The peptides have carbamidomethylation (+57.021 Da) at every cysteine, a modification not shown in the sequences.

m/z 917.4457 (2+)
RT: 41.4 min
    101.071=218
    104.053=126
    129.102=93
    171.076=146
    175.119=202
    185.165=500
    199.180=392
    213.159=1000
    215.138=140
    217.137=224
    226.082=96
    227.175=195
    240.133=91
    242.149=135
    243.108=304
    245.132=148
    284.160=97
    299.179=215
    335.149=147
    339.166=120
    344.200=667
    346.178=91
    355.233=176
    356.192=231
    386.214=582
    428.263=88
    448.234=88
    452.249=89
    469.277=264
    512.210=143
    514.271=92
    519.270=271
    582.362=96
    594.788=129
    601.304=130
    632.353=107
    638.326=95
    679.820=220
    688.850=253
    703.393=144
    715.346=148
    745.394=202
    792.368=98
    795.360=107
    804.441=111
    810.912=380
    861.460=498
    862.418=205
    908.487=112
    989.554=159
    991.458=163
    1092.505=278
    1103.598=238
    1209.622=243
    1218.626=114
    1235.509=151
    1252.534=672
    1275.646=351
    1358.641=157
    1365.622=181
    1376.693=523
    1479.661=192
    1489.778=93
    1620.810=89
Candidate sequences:
* IIQNICTEFNSQPRN 99%
Calculated mass: 1832.8839 Da; Precursor error: -3.9 ppm; Share of listed intensity explained: 33%; Cleavages seen: 11 of 14; Precursor neutral mass: 1832.877 Da
What each peak is:
y(3) 386.214
y(4) 514.271
y(5) 601.304
y(6) 715.346
y(7) 862.418
y(8) 991.458
y(9) 1092.505
y(10) 1252.534
y(11) 1365.622
y(12) 1479.661
b(2) 227.175
b(3) 355.233
b(4) 469.277
b(5) 582.362
y(10)-NH3 1235.509
y(13)-H2O++ 795.360
b(4)-NH3 452.249
a(2) 199.180
int(IQN) 356.192
imm Q 101.071

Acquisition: This sample is of Mus musculus origin. Experimental condition: treatment: pulsed SILAC heavy lysine diet. Digestion was done with trypsin. Fragmentation type: HCD.